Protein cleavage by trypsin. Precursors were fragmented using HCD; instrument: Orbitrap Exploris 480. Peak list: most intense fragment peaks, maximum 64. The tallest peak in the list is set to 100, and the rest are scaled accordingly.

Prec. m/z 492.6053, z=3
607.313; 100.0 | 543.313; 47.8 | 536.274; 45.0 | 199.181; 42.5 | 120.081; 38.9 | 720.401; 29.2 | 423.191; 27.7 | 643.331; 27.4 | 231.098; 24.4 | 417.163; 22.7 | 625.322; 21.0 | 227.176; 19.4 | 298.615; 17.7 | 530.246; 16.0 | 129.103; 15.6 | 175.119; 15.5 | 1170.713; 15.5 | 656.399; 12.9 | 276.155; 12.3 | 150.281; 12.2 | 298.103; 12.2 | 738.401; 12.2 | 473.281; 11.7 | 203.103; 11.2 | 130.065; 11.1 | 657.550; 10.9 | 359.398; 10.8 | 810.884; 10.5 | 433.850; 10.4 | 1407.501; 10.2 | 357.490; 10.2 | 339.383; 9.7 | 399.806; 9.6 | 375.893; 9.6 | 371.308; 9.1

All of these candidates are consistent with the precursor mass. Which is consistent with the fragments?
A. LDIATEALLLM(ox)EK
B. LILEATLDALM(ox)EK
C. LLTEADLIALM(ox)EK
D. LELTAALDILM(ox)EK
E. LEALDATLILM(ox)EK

Final answer: C, LLTEADLIALM(ox)EK. Matched ions (b and y): 4 for A, 6 for B, 8 for C, 3 for D and 3 for E.

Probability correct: 99%
Ions assigned:
y(1)-H2O 129.103
a(2) 199.181
int(TE-CO) 203.103
b(2) 227.176
int(TE) 231.098
y(2) 276.155
int(TEAD) 417.163
y(3) 423.191
y(4) 536.274
y(5)-CH4SO 543.313
y(5) 607.313
y(11)^2+ 625.322
b(6) 643.331
y(6)-CH4SO 656.399
y(6) 720.401
b(7)-H2O 738.401